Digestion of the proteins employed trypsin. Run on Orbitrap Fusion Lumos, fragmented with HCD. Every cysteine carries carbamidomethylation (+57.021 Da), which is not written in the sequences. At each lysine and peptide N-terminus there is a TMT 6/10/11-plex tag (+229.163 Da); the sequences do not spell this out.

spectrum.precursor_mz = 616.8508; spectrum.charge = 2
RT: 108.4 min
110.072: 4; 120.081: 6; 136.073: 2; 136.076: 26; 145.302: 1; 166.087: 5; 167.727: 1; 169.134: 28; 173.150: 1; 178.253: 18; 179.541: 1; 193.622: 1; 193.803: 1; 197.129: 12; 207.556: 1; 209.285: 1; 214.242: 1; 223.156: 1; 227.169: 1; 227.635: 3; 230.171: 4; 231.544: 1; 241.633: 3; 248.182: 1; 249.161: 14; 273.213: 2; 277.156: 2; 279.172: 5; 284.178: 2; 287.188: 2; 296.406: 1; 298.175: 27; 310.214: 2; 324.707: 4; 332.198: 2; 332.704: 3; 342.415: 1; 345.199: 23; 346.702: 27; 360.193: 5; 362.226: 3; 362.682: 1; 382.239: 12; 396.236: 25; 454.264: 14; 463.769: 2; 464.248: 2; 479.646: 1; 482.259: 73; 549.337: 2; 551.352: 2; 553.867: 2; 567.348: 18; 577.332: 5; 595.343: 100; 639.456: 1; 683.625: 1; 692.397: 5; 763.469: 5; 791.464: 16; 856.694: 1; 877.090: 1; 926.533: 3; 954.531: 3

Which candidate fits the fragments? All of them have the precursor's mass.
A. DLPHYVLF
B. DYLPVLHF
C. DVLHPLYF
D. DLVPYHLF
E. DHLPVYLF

E, peptide DHLPVYLF.

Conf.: 99%
Fragment annotation: 166.087 [y_1], 279.172 [y_2], 345.199 [b_1], 482.259 [b_2], 595.343 [b_3], 692.397 [b_4], 346.702 [b_4++], 791.464 [b_5], 396.236 [b_5++], 954.531 [b_6], 464.248 [b_2-H2O], 577.332 [b_3-H2O], 454.264 [a_2], 567.348 [a_3], 763.469 [a_5], 926.533 [a_6], 169.134 [PV-CO internal], 197.129 [PV internal], 249.161 [YL-CO internal], 277.156 [YL internal], 310.214 [LPV internal], 360.193 [PVY internal], 110.072 [immonium H], 120.081 [immonium F], 136.076 [immonium Y], 230.171 [intact tag]